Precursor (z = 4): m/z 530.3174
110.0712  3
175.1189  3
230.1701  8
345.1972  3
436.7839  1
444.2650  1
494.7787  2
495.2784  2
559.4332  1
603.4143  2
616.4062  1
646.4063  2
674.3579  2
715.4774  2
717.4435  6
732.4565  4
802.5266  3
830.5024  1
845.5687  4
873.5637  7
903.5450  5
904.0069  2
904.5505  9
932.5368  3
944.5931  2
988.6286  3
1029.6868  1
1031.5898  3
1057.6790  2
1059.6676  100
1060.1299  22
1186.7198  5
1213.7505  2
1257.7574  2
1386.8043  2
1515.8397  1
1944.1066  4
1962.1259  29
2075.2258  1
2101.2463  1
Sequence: (+229.16)-K(+229.16)QQTLEAEEAK(+229.16)R [90%]
Theoretical neutral mass: 2117.2413 Da | Backbone bonds with an ion: 7 of 11 | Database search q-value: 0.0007
Interpreted peaks:
175.1189,y1
230.1701,whole tag
559.4332,a1
603.4143,y3
732.4565,y4
932.5368,y6
944.5931,b4
1029.6868,a5
1057.6790,b5
1186.7198,b6
1257.7574,b7
1386.8043,b8
1515.8397,b9

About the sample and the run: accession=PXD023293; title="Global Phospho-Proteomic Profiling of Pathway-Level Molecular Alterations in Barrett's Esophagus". The sample derives from Homo sapiens. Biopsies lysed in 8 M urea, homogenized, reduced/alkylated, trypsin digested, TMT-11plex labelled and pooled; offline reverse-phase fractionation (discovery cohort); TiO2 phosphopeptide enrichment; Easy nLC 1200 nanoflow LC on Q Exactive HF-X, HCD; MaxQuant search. Conditions of this sample: material: esophageal biopsy; multiplexed: Barrett's esophagus, paired adjacent normal and non-Barrett's control biopsies. Proteolysis was carried out with trypsin. Instrument of acquisition: Q Exactive HF-X. Multiply charged fragments may be listed at their singly charged m/z, since the data were charge-deconvoluted.